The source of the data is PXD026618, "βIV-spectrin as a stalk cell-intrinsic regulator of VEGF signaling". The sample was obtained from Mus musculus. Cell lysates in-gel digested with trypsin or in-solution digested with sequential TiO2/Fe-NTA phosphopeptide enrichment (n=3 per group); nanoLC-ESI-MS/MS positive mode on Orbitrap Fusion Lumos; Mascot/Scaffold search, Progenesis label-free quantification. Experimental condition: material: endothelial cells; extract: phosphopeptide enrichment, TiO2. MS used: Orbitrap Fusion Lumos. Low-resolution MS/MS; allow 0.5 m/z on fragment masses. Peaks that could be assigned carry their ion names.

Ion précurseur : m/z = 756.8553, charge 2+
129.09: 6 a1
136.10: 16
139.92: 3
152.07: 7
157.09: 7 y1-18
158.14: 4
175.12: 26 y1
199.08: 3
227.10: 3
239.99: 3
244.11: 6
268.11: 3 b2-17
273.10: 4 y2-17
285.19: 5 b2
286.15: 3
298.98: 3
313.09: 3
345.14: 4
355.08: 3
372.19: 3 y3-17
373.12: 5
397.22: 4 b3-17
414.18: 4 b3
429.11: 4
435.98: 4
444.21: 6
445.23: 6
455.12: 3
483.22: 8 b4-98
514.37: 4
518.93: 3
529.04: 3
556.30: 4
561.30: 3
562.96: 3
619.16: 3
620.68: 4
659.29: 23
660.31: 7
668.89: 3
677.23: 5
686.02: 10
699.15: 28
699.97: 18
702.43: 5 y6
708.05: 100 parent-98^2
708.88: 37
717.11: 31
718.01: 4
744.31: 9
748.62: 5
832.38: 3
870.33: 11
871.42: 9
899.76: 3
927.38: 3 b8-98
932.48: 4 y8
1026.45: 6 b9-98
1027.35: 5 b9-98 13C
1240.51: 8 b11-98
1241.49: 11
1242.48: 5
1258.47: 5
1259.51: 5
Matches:
#1 RQES[Phospho]TETLVVDR, 0.95
PTMs: phosphorylation on S4 | Chemical formula: C58H102N19O26P | Monoisotopic mass: 1511.6981 Da | Mass error: -1.4 ppm | Intensity explained: 37% | Species: Mus musculus | Order not shown by the fragments: R1-Q2, T5-E6, T7-D11